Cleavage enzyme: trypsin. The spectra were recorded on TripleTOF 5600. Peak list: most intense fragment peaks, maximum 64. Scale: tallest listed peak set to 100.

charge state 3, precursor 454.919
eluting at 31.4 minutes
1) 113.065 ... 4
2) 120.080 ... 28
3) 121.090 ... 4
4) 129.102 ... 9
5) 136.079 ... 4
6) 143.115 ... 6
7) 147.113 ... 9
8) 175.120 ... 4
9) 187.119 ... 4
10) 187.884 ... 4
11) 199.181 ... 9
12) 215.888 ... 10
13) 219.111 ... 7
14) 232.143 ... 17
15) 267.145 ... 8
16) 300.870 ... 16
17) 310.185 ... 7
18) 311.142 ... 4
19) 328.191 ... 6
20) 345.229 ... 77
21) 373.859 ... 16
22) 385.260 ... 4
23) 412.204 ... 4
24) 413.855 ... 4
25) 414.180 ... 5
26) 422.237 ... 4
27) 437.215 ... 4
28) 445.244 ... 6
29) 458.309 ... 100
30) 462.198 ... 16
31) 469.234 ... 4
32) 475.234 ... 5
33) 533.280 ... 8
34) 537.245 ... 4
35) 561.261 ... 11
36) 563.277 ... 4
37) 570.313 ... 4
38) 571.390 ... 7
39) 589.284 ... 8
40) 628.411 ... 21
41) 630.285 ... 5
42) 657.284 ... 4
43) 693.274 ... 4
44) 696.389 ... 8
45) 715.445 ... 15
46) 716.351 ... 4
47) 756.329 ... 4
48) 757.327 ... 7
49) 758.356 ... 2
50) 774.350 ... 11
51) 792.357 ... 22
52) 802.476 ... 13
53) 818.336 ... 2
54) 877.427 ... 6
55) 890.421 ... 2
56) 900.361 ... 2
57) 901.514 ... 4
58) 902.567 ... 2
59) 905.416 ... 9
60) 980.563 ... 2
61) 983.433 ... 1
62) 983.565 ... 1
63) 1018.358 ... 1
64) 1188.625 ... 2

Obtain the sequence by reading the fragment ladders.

From precursor m/z 454.919 and charge 3+, the neutral mass comes to 1361.735 Da.

The y ladder begins at 19.018 (water plus a proton) and is read from the C-terminus:
y1 175.120: +156.102 = R
y2 232.143: +57.023 = G
y3 345.229: +113.086 = L/I
y4 458.309: +113.080 = L/I
y5 571.390: +113.081 = L/I
y6 628.411: +57.021 = G
y7 715.445: +87.034 = S
y8 802.476: +87.031 = S
Gap from the last y ion to MH+: 560.27 = an open gap

Stepping through the b ions from the N-terminus, beginning from a proton (1.007):
b2 219.111: +218.104 = possibly A + F (order not shown)
b4 462.198: +243.087 = possibly D + Q, or E + N, or G + W (order not shown)
b5 561.261: +99.063 = V
b(n) 792.357: +231.096 = an open gap
b(n) 1188.625: +396.268 = an open gap
The whole peptide (MH+ - H2O) lies 156.11 above the last b ion, matching R

Partial sequence: <gap 218.104><gap 243.087>VSSGLLLGR. L is written for L/I.

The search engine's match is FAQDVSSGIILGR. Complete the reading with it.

218.104 Da is FA, whose residues add up to 218.106.
243.087 Da is QD, whose residues add up to 243.086.
Total: 1361.730 Da calculated, 1361.735 Da from the precursor.

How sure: secure, 99%
Identified fragments: 120.080 [F immonium] | 175.120 [y_1] | 219.111 [b_2] | 232.143 [y_2] | 345.229 [y_3] | 458.309 [y_4] | 462.198 [b_4] | 561.261 [b_5] | 571.390 [y_5] | 628.411 [y_6] | 630.285 [b_6-18] | 715.445 [y_7] | 774.350 [b_8-18] | 792.357 [b_8] | 802.476 [y_8] | 1188.625 [b_12]